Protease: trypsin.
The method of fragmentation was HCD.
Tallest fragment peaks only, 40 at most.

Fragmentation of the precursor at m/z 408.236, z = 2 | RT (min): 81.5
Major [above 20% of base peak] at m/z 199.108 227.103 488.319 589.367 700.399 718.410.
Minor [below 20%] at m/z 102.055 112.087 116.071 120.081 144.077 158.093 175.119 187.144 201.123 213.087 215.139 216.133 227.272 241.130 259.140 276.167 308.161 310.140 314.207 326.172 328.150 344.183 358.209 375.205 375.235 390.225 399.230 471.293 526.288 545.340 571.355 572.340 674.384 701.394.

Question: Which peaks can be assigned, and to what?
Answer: 175.119 -> y1 +R, 276.167 -> y2 +T, 375.235 -> y3 +V, 488.319 -> y4 +L, 589.367 -> y5 +T, 718.410 -> y6 +E, 227.103 -> b2 +PE, 328.150 -> b3 +T, 158.093 -> y1-NH3, 259.140 -> y2-NH3, 358.209 -> y3-NH3, 471.293 -> y4-NH3, 571.355 -> y5-H2O, 572.340 -> y5-NH3, 700.399 -> y6-H2O, 310.140 -> b3-H2O, 199.108 -> a2, 399.230 -> parent-H2O²⁺, 187.144 -> internal-TL-CO, 201.123 -> internal-VT, 215.139 -> internal-TL, 314.207 -> internal-TLV, 326.172 -> internal-ETL-H2O, 344.183 -> internal-ETL, 102.055 -> imm. E, 112.087 -> imm. R-NH3

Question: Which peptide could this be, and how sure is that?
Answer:
#1 PETLVTR 99%

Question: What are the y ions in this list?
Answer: y1, y2, y3, y4, y5 and y6.

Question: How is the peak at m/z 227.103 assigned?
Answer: The peak at m/z 227.103 is assigned to b2, which represents the first 2 residues (PE), charge 1+.

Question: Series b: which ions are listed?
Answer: b2 and b3.

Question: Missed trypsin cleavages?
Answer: The peptide contains none.